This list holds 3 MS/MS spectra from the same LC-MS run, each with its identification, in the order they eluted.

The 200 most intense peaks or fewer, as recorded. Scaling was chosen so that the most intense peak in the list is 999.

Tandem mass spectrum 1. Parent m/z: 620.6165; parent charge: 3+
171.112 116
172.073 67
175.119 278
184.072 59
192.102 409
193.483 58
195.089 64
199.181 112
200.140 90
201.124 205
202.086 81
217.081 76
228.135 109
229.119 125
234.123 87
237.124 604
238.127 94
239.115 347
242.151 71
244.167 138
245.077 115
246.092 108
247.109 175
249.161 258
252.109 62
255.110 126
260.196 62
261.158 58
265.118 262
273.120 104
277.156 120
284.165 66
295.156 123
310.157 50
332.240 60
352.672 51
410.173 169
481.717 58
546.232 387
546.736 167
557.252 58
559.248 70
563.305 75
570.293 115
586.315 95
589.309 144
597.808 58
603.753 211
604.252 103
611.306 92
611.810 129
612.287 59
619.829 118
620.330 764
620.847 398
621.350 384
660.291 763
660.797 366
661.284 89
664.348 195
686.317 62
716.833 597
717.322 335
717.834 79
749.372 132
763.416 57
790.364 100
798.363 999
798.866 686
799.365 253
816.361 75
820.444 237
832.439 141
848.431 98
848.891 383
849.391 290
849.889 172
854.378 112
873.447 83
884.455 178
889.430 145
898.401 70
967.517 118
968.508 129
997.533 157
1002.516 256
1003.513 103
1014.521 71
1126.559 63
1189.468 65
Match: YTYILDEEEDERER - high, 99%
Chemical formula: C79H118N20O32; Monoisotopic mass: 1858.8221 Da; Explained intensity: 52%; Cleavages seen: 10 of 13; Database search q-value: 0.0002
Peaks accounted for: y12²⁺ (798.363), y10²⁺ (660.291), y12²⁺ iso1 (798.866), a2 (237.124), y11²⁺ (716.833), y8²⁺ (546.232), y13²⁺ (848.891), y10²⁺ iso1 (660.797), y13²⁺ iso1 (849.391), y1 (175.119), b2 (265.118), YI-CO internal (249.161), y12²⁺ iso2 (799.365), y9²⁺ (603.753), LD-CO internal (201.124), b2-H2O (247.109), y13²⁺ iso2 (849.889), b3-H2O (410.173), y8²⁺ iso1 (546.736), y4 (589.309), LD internal (229.119), y4²⁺ (295.156), YI internal (277.156), DE internal (245.077), y9²⁺ iso1 (604.252), a2 iso1 (238.127), DE-CO internal (217.081), y6-NH3 (816.361), y9-NH3 (1189.468), y5-H2O (686.317), y7²⁺ (481.717), y5²⁺ (352.672)
Likely also present: NGTFGVTSSIEK, charge 2, m/z 620.32; its peaks: b2 (172.073), b3 (273.120), y5 (563.305), y6 (664.348), y7 (763.416), y8 (820.444), y9 (967.517)

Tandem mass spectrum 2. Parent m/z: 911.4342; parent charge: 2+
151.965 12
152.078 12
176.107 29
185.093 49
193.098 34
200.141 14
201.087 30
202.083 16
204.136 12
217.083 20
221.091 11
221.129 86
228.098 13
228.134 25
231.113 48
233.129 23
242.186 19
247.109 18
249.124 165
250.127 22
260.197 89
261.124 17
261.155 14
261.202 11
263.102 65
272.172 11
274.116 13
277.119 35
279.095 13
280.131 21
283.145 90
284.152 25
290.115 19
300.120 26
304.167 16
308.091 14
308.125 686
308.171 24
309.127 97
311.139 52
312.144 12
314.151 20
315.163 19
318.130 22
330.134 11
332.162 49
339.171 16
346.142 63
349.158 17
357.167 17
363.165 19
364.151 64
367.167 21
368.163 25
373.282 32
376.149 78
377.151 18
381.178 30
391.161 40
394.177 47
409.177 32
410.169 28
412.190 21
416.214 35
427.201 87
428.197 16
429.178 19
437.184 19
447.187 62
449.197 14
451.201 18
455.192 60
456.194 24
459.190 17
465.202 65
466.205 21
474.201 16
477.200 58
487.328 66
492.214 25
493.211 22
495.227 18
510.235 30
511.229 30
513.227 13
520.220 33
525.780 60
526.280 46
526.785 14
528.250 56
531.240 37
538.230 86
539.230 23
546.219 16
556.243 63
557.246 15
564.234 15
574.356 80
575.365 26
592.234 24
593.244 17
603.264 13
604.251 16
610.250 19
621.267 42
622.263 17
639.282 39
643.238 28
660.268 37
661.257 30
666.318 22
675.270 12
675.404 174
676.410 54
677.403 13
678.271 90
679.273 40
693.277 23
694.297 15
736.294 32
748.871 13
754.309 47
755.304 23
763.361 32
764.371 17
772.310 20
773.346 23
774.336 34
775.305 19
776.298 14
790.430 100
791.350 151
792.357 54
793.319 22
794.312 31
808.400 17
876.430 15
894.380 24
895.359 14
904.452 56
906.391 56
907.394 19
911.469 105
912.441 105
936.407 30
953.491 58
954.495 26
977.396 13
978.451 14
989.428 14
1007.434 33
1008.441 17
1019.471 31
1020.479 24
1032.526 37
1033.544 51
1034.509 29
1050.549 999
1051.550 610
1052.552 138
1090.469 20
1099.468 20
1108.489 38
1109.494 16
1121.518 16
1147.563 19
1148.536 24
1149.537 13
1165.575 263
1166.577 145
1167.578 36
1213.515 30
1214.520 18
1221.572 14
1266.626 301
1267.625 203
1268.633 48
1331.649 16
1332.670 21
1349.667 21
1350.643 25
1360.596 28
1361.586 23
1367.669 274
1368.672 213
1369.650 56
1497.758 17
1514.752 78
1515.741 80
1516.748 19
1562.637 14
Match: SGYFTTDPYDTSNIIK - high, 99%
Chemical formula: C82H120N18O29; Monoisotopic mass: 1820.8469 Da; Explained intensity: 69%; Cleavages seen: 12 of 15; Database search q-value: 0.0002
Peaks accounted for: y9 (1050.549), b3 (308.125), y9 iso1 (1051.550), y11 (1266.626), y12 (1367.669), y10 (1165.575), y12 iso1 (1368.672), y11 iso1 (1267.625), y6 (675.404), FT internal (249.124), y10 iso1 (1166.577), y9 iso2 (1052.552), y7 (790.430), b3 iso1 (309.127), YF-CO internal (283.145), PYDTSN internal (678.271), y2 (260.197), a4 (427.201), FT-CO internal (221.129), b5-H2O (538.230), y5 (574.356), DPY internal (376.149), y13 (1514.752), y4 (487.328), FTTD internal (465.202), b5 (556.243), b4 (455.192), y9²⁺ (525.780), y8 (953.491), TDPY internal (477.200), a5 (528.250), y6 iso1 (676.410), YF internal (311.139), FT-H2O internal (231.113), y11 iso2 (1268.633), YFT-H2O internal (394.177), b7-H2O (754.309), y9²⁺ iso1 (526.280), PYDTSN internal iso1 (679.273), b6-H2O (639.282), y9-H2O (1032.526), y10 iso2 (1167.578), TSNI internal (416.214), GY-CO internal (193.098), y3 (373.282), TTD-H2O internal (300.120), y8 iso1 (954.495), y5 iso1 (575.365), NI internal (228.134), GYF internal (368.163), y12-NH3 (1350.643), b4 iso1 (456.194), y10-NH3 (1148.536), PY-CO internal (233.129), b5-H2O iso1 (539.230), FT internal iso1 (250.127), TTD internal (318.130), YFT internal (412.190), a3 (280.131), FTTD internal iso1 (466.205), y12-H2O (1349.667), b7 (772.310), TD internal (217.083), y10-H2O (1147.563), y2-H2O (242.186), b4-H2O (437.184), b3-H2O (290.115), DPY internal iso1 (377.151), PY internal (261.124), SN internal (202.083), b5 iso1 (557.246), PYDTS internal (564.234), NI-CO internal (200.141), y9²⁺ iso2 (526.785), y13-H2O²⁺ (748.871), y10-NH3 iso1 (1149.537), YF internal iso1 (312.144), y2 iso1 (261.202), GY internal (221.091)
Likely also present: FESVFNYDEYEQPR, charge 2, m/z 911.90; its peaks: y2 (272.172), b2 (277.119), b3 (364.151), y7 (936.407), y8 (1099.468), y9 (1213.515)

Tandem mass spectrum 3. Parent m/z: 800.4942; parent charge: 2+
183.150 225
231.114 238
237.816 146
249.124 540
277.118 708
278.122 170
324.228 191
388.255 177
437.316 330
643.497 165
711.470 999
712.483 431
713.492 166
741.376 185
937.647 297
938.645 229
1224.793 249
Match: EFVSSIIIPLLIQK - fairly high, 90%
Chemical formula: C77H130N16O20; Monoisotopic mass: 1598.9647 Da; Explained intensity: 65%; Cleavages seen: 5 of 13; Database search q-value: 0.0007
Peaks accounted for: y6 (711.470), b2 (277.118), a2 (249.124), y8 (937.647), y11 (1224.793), y8 iso1 (938.645), IIP internal (324.228), y3 (388.255), b2 iso1 (278.122)

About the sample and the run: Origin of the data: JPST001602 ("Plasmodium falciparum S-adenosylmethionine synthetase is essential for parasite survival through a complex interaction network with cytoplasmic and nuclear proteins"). Sample conditions: organism: Plasmodium falciparum; strain: NF54; extract: streptavidin pull-down of biotinylated proteins; method: nanoLC-MS/MS Orbitrap Exploris 480 DDA positive mode. Digested with trypsin. Fragmented by HCD.